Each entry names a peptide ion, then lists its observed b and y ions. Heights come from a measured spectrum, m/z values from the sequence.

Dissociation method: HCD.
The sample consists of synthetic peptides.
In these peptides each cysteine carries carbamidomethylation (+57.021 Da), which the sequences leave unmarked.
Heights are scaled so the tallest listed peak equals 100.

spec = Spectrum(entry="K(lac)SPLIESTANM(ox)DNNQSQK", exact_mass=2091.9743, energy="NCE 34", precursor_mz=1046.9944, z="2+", moz=np.array([288.155, 362.203, 385.208, 498.292, 604.305, 718.348, 1094.453, 1165.490, 1266.538, 1353.570, 1482.613]), RelativeIntensity=np.array([100, 50, 73, 52, 39, 67, 70, 45, 34, 50, 78]), ann=["b2", "y3", "b3", "b4", "y5", "y6", "y9", "y10", "y11", "y12", "y13"])

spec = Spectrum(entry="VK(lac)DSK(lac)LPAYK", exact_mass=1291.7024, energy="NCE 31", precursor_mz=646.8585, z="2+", moz=np.array([147.113, 300.192, 310.176, 381.213, 408.229, 415.219, 478.266, 573.806, 591.350, 597.324, 702.367, 815.451, 878.498, 983.541, 993.525, 1193.641]), RelativeIntensity=np.array([100, 20, 20, 5, 1, 9, 35, 2, 7, 3, 7, 2, 5, 1, 18, 3]), ann=["y1", "b2", "y2", "y3", "b6²⁺", "b3", "y4", "b9²⁺", "y5", "y9²⁺", "b5", "b6", "y7", "b8", "y8", "y9"])

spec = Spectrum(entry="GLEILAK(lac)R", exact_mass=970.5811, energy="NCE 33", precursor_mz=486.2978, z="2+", moz=np.array([171.113, 175.119, 280.182, 300.155, 375.235, 413.239, 446.272, 559.356, 597.361, 672.440, 801.483]), RelativeIntensity=np.array([59, 32, 7, 36, 13, 6, 64, 100, 5, 64, 50]), ann=["b2", "y1", "y4²⁺", "b3", "y2", "b4", "y3", "y4", "b6", "y5", "y6"])

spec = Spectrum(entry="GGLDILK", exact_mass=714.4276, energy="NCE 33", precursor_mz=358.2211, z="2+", moz=np.array([115.050, 147.113, 228.134, 260.197, 373.281, 456.245, 488.308]), RelativeIntensity=np.array([2, 100, 83, 35, 4, 3, 38]), ann=["b2", "y1", "b3", "y2", "y3", "b5", "y4"])

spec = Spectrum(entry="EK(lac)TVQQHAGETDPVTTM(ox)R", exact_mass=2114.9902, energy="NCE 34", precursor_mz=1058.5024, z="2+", moz=np.array([175.119, 330.166, 431.214, 530.282, 720.371, 923.458, 994.495, 1122.510, 1180.559, 1193.547, 1330.606, 1396.634, 1592.755]), RelativeIntensity=np.array([26, 32, 39, 13, 100, 27, 27, 31, 13, 36, 19, 42, 12]), ann=["y1", "b2", "b3", "b4", "y6", "b7", "b8", "y10", "b10", "y11", "y12", "b12", "b14"])